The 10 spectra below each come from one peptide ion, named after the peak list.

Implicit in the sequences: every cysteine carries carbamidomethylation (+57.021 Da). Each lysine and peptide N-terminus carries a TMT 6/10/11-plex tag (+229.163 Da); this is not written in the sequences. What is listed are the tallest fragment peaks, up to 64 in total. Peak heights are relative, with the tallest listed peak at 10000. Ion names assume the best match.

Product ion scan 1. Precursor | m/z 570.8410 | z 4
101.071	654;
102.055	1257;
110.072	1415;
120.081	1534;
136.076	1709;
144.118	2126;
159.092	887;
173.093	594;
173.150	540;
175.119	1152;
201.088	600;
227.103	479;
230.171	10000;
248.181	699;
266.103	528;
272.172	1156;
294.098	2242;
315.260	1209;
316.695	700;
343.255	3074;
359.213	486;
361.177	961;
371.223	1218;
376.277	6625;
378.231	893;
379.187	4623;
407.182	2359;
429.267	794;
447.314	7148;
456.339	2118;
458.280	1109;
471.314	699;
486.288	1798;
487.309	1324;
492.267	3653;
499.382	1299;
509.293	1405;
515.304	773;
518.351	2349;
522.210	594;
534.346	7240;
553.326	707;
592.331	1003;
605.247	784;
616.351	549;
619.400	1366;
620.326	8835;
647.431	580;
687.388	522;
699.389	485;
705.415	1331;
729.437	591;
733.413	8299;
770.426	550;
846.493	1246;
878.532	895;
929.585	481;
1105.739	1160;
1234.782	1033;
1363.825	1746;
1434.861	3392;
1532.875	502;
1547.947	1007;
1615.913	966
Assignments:
- 376.277: y1 +K
- 447.314: y2 +A
- 534.346: y3 +S
- 647.431: y4 +I
- 1105.739: y6 +KT
- 1234.782: y7 +E
- 1363.825: y8 +E
- 1434.861: y9 +A
- 1547.947: y10 +L
- 492.267: b2 +FD
- 620.326: b3 +Q
- 733.413: b4 +L
- 846.493: b5 +L
- 1532.875: b9
- 1615.913: b10-H2O
- 592.331: a3
- 705.415: a4
- 173.093: int AE-CO
- 201.088: int AE
- 487.309: int EK
- 616.351: int EEK
- 687.388: int AEEK
- 101.071: imm. Q
- 102.055: imm. E
- 120.081: imm. F
- 230.171: intact tag
Candidates, best first:
1. FDQLLAEEKTISAK (99%)

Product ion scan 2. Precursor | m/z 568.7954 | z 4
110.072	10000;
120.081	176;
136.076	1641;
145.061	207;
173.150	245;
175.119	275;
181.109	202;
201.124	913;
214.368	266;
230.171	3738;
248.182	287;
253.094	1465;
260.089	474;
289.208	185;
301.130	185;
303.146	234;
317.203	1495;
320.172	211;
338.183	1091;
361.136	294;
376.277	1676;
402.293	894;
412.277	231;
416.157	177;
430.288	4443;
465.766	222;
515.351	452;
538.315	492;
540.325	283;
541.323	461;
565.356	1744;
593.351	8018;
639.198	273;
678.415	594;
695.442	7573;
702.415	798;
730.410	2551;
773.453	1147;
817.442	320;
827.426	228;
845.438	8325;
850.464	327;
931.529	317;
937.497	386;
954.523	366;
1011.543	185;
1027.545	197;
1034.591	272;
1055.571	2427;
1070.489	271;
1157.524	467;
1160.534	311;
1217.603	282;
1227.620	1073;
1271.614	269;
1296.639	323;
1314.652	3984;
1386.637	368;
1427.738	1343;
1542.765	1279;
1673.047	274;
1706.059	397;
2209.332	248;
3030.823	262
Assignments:
- 376.277: y1 +K
- 695.442: y3 +YR
- 954.523: y6 +SGD
- 1055.571: y7 +T
- 1227.620: y9 +GD
- 1314.652: y10 +S
- 1427.738: y11 +I
- 1542.765: y12 +D
- 317.203: b1 +S
- 430.288: b2 +L
- 593.351: b3 +Y
- 730.410: b4 +H
- 845.438: b5 +D
- 1217.603: b9
- 515.351: y2-NH3
- 678.415: y3-NH3
- 850.464: y5-NH3
- 937.497: y6-NH3
- 1296.639: y10-H2O
- 412.277: b2-H2O
- 827.426: b5-H2O
- 1027.545: b7-H2O
- 289.208: a1
- 402.293: a2
- 565.356: a3
- 702.415: a4
- 817.442: a5
- 145.061: int SG
- 201.124: int IS
- 253.094: int HD
- 260.089: int SGD
- 301.130: int YH
- 320.172: int YR
- 361.136: int SGDT
- 416.157: int YHD
- 110.072: imm. H
- 136.076: imm. Y
- 230.171: intact tag
Candidates, best first:
1. SLYHDISGDTSGDYRK (99%)

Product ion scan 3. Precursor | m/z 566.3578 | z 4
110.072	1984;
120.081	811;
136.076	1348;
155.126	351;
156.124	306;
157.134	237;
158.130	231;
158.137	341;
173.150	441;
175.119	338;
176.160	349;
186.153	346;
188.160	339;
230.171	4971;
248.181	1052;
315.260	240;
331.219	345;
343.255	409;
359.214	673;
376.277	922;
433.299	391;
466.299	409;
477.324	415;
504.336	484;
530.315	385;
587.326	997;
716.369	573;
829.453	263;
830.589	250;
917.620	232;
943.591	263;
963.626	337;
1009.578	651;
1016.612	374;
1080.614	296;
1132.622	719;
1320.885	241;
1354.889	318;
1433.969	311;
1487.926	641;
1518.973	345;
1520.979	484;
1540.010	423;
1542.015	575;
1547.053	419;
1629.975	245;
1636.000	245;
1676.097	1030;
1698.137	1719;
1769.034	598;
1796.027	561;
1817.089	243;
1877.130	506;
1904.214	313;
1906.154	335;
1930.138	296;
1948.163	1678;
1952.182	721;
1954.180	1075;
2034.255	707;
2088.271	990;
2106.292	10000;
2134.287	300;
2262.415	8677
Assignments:
- 376.277: y1 +K
- 477.324: y2 +T
- 963.626: y4 +KE
- 1320.885: y5 +K
- 1433.969: y6 +I
- 1547.053: y7 +L
- 1676.097: y8 +E
- 1904.214: y10 +ID
- 359.214: b1 +E
- 587.326: b3 +ID
- 716.369: b4 +E
- 829.453: b5 +L
- 331.219: a1
- 2262.415: precursor
- 230.171: intact tag
Candidates, best first:
1. EIDELIKKETK (90%)

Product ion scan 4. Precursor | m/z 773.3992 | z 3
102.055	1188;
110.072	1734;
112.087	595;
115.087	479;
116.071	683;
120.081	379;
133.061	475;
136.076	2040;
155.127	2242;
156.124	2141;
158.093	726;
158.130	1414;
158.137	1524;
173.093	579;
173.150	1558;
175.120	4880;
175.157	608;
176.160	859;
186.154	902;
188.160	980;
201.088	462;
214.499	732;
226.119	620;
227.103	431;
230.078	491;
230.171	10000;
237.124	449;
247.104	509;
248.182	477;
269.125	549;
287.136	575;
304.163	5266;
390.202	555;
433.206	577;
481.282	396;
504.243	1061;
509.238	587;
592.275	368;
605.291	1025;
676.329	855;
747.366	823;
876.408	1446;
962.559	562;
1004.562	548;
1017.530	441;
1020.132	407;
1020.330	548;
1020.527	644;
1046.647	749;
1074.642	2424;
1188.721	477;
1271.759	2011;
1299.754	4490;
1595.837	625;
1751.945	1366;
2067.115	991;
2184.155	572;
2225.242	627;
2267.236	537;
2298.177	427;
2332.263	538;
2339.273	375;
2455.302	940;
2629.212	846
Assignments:
- 133.061: y1 +N
- 247.104: y2 +N
- 481.282: b4 2+
- 1074.642: b5 +L
- 1299.754: b7 +PQ
- 230.078: y2-NH3
- 1046.647: a5
- 1271.759: a7
- 102.055: imm. E
- 136.076: imm. Y
- 230.171: intact tag
Candidates, best first:
1. ENMKLPQPPEGQTYNN (90%)

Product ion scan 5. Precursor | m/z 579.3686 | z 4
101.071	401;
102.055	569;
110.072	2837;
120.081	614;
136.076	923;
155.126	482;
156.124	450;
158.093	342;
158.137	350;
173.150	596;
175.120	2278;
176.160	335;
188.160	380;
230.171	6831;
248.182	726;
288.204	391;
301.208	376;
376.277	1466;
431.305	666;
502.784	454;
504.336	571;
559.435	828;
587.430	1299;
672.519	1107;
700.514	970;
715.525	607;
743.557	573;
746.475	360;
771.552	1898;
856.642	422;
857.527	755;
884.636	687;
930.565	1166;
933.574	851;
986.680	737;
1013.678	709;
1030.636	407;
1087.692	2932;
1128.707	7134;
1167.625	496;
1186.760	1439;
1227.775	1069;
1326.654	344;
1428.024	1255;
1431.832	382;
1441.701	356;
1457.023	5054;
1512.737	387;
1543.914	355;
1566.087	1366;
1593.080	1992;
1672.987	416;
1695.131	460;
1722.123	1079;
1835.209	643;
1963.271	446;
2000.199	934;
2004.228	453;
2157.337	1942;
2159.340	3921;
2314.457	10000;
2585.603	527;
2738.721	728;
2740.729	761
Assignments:
- 376.277: y1 +K
- 504.336: y2 +Q
- 431.305: y3 2+ +K
- 1087.692: y5 +PE
- 1186.760: y6 +V
- 1543.914: y9 +LED
- 587.430: b1 +K
- 700.514: b2 +I
- 771.552: b3 +A
- 884.636: b4 +L
- 1013.678: b5 +E
- 1128.707: b6 +D
- 1227.775: b7 +V
- 559.435: a1
- 672.519: a2
- 743.557: a3
- 856.642: a4
- 2314.457: precursor
- 101.071: imm. Q
- 102.055: imm. E
- 230.171: intact tag
Candidates, best first:
1. KIALEDVPEKQK (99%)

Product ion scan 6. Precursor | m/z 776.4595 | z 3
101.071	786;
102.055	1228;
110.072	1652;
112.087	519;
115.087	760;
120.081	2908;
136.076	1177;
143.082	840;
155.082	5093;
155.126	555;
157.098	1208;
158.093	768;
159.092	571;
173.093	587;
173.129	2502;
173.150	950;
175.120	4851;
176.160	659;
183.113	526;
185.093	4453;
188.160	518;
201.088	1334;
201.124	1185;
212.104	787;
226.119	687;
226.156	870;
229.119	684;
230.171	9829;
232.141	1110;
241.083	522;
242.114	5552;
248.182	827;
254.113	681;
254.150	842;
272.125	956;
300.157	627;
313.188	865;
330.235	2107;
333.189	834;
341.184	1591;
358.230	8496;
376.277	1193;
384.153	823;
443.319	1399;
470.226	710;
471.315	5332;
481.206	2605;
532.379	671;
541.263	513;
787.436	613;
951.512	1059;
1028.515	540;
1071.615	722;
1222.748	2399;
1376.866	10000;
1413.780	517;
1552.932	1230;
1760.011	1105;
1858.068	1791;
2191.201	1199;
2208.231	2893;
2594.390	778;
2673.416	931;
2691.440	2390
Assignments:
- 175.120: y1 +R
- 1376.866: y9
- 1760.011: y13
- 358.230: b1 +Q
- 471.315: b2 +L
- 951.512: b7
- 158.093: y1-NH3
- 330.235: a1
- 443.319: a2
- 384.153: int PNGD
- 481.206: int PPNGD
- 101.071: imm. Q
- 112.087: imm. R-NH3
- 120.081: imm. F
- 230.171: intact tag
Candidates, best first:
1. QLPPNGDPNFKLFIIR (90%)

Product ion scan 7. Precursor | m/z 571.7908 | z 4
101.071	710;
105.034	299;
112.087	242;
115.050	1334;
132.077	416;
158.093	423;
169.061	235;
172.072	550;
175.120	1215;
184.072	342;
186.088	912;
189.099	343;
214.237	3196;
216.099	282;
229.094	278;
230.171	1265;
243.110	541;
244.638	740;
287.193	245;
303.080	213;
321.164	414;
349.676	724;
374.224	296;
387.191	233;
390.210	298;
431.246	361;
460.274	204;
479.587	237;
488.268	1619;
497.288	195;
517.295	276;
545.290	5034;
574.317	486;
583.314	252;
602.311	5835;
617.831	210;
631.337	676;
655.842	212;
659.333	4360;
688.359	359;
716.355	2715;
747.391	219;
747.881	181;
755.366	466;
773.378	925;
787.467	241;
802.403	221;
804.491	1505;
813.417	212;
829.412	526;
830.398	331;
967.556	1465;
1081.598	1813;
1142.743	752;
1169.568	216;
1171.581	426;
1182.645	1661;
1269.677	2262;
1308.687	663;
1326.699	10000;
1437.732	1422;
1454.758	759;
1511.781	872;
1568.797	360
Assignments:
- 175.120: y1 +R
- 390.210: y3 +SQ
- 804.491: y5 +GK
- 967.556: y6 +Y
- 1081.598: y7 +N
- 1182.645: y8 +T
- 1269.677: y9 +S
- 1326.699: y10 +G
- 1454.758: y11 +Q
- 1511.781: y12 +G
- 1568.797: y13 +G
- 813.417: y14 2+ +G
- 287.193: b1 +G
- 374.224: b2 +S
- 431.246: b3 +G
- 488.268: b4 +G
- 545.290: b5 +G
- 602.311: b6 +G
- 659.333: b7 +G
- 716.355: b8 +G
- 773.378: b9 +G
- 830.398: b10 +G
- 158.093: y1-NH3
- 787.467: y5-NH3
- 583.314: y8-NH3 2+
- 1308.687: y10-H2O
- 1437.732: y11-NH3
- 747.391: y12-H2O 2+
- 747.881: y12-NH3 2+
- 755.366: b9-H2O
- 460.274: a4
- 517.295: a5
- 574.317: a6
- 631.337: a7
- 688.359: a8
- 802.403: a10
- 115.050: int GG
- 172.072: int GGG
- 186.088: int GQ
- 216.099: int TN
- 229.094: int GGGG
- 243.110: int GGQ
- 101.071: imm. Q
- 112.087: imm. R-NH3
- 230.171: intact tag
Candidates, best first:
1. GSGGGGGGGGQGSTNYGKSQR (99%)

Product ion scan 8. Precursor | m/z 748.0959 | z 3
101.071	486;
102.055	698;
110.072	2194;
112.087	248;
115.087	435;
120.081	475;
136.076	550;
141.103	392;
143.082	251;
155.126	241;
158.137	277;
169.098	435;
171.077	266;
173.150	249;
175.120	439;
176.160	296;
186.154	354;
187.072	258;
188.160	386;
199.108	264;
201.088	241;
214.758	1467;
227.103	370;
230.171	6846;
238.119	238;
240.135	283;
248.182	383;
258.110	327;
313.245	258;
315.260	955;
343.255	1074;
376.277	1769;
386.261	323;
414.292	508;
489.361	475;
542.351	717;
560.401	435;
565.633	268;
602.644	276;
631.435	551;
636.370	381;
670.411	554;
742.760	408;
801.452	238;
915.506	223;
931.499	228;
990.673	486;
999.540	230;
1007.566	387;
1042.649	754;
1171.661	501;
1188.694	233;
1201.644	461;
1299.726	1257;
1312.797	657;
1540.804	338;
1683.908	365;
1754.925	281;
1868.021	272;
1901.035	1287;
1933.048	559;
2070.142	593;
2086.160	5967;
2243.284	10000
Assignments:
- 376.277: y1 +K
- 489.361: y2 +L
- 560.401: y3 +A
- 631.435: y4 +A
- 1042.649: y8
- 1312.797: y10 +NR
- 343.255: b1 +L
- 414.292: b2 +A
- 542.351: b3 +Q
- 670.411: b4 +Q
- 801.452: b5 +M
- 1683.908: y13-NH3
- 315.260: a1
- 101.071: imm. Q
- 102.055: imm. E
- 112.087: imm. R-NH3
- 230.171: intact tag
Candidates, best first:
1. LAQQMENRPSVQAALK (99%)

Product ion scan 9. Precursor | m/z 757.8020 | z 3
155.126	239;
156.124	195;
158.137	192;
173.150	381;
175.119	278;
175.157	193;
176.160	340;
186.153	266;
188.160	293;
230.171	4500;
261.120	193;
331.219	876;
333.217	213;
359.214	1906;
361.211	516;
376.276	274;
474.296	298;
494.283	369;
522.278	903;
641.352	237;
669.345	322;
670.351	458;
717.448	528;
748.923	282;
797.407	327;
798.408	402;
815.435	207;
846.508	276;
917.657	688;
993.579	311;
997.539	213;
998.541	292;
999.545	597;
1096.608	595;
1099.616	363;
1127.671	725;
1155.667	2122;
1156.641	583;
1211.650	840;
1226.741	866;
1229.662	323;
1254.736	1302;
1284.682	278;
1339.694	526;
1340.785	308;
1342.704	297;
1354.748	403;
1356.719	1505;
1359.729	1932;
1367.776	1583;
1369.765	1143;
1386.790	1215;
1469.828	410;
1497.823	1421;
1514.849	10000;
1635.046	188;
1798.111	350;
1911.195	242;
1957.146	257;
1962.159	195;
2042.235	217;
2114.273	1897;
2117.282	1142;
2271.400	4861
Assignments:
- 376.276: y1 +K
- 917.657: y4 +AIK
- 1635.046: y9
- 1798.111: y10 +Y
- 1911.195: y11 +I
- 361.211: b1 +M
- 474.296: b2 +I
- 1354.748: b8
- 333.217: a1
- 2271.400: precursor
- 230.171: intact tag
Candidates, best first:
1. MIYASSKDAIKK (90%)

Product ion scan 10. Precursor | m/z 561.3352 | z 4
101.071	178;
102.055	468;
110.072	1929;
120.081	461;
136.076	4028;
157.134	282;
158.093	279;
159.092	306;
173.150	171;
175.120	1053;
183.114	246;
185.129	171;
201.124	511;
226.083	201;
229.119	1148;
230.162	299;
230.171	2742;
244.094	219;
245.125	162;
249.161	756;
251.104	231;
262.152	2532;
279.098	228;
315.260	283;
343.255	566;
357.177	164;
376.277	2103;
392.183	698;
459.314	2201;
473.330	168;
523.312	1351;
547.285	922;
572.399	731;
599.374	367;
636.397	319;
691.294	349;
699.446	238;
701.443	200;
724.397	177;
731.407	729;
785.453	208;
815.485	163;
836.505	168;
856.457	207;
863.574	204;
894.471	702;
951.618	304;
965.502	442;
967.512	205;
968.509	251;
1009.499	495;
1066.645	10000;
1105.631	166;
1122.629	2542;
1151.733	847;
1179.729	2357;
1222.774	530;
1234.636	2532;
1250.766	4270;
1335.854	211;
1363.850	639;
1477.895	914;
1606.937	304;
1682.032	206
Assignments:
- 376.277: y1 +K
- 523.312: y2 +M[Oxidation]
- 636.397: y3 +L
- 343.255: b1 +L
- 951.618: b4 +HKN
- 1066.645: b5 +D
- 1179.729: b6 +I
- 1250.766: b7 +A
- 1363.850: b8 +I
- 1477.895: b9 +N
- 1606.937: b10 +E
- 459.314: y2-CH4SO
- 572.399: y3-CH4SO
- 701.443: y4-CH4SO
- 815.485: y5-CH4SO
- 315.260: a1
- 1151.733: a6
- 1222.774: a7
- 1335.854: a8
- 157.134: int IA-CO
- 185.129: int IA
- 201.124: int DI-CO
- 226.083: int NE-H2O
- 229.119: int DI
- 244.094: int NE
- 357.177: int INE
- 724.397: int HKND
- 102.055: imm. E
- 110.072: imm. H
- 230.171: intact tag
Candidates, best first:
1. LHKNDIAINELM[Oxidation]K (99%)

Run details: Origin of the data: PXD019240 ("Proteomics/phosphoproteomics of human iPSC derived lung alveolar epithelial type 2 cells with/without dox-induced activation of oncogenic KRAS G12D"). The material is from Homo sapiens. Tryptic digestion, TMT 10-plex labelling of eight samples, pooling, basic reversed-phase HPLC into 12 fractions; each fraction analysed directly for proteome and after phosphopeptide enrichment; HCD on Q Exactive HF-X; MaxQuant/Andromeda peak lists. Digestion: trypsin. Measurements were performed with Q Exactive HF-X as the instrument. Processing: isotope clusters collapsed and converted to charge 1; other peaks left as measured.